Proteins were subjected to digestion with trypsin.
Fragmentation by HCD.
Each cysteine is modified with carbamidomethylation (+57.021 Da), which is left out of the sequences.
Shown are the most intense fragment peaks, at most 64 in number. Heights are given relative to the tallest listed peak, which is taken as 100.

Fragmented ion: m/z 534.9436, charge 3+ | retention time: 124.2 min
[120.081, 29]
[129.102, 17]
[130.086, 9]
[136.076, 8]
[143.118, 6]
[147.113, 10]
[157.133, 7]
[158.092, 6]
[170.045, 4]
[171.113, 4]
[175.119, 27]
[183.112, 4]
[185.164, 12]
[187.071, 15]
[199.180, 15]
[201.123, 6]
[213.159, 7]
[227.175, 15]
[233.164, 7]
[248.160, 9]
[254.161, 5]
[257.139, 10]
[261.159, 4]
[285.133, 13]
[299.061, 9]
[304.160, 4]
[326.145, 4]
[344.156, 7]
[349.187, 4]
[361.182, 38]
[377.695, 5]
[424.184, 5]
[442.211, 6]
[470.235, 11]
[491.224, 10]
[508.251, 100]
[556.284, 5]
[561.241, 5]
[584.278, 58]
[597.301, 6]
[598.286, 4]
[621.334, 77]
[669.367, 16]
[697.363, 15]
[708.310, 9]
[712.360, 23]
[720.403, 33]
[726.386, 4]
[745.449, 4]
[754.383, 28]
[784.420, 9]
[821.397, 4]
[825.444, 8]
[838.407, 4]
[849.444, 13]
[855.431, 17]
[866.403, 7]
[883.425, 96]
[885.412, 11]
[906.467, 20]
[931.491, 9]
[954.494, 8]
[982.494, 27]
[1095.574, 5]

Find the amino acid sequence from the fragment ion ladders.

The 3+ precursor ion, m/z 534.9436, has neutral mass 1601.809 Da.

Series: y; read from: C-terminus; start: water plus a proton (19.018):
y1 175.119: +156.101 = R
y2 304.160: +129.041 = E
y3 361.182: +57.022 = G
y4 508.251: +147.069 = F
y5 621.334: +113.083 = L/I
y6 720.403: +99.069 = V
y7 849.444: +129.041 = tentatively E
y8 906.467: +57.023 = G
Step from the last y ion to MH+: 696.35 = a gap, not read here

b ladder from the N-terminus, baseline proton = 1.007:
b2 254.161: +253.154 = a gap consistent with P + R
b4 470.235: +216.074 = a gap consistent with D + T, or E + S
b5 584.278: +114.043 = N
b6 697.363: +113.085 = L/I
b7 754.383: +57.020 = G
b8 883.425: +129.042 = tentatively E
b9 982.494: +99.069 = V
b10 1095.574: +113.080 = L/I

Reading, N- to C-terminus: [gap 253.154][gap 216.074]NLG[gap 129.042]VLFGER (unresolved stretches are given as masses). L = Leu or Ile.

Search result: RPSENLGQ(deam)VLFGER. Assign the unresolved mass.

- RP: calculated 253.154, observed 253.154
- SE: calculated 216.075, observed 216.074
- Q(deam): calculated 129.043, observed 129.042
Whole peptide: calculated 1601.816 Da, measured 1601.809.

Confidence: 99%
Fragment ions: 508.25 y_4, 883.43 b_8, 621.33 y_5, 584.28 b_5, 361.18 y_3, 720.40 y_6, 120.08 imm(F), 754.38 b_7, 982.49 b_9, 175.12 y_1, 906.47 y_8, 855.43 a_8, 669.37 a_6, 697.36 b_6, 187.07 GQ(deam) internal, 849.44 y_7, 185.16 VL-CO internal, 470.24 b_4, 491.22 y_4-NH3, 954.49 a_9, 866.40 b_8-NH3, 213.16 VL internal, 344.16 y_3-NH3, 233.16 LF-CO internal, 442.21 b_8++, 158.09 y_1-NH3, 143.12 LG-CO internal, 377.70 b_7++, 254.16 b_2, 1095.57 b_10, 556.28 a_5, 598.29 PSENLG internal, 261.16 LF internal, 171.11 LG internal, 304.16 y_2, 349.19 b_6++, 726.39 a_7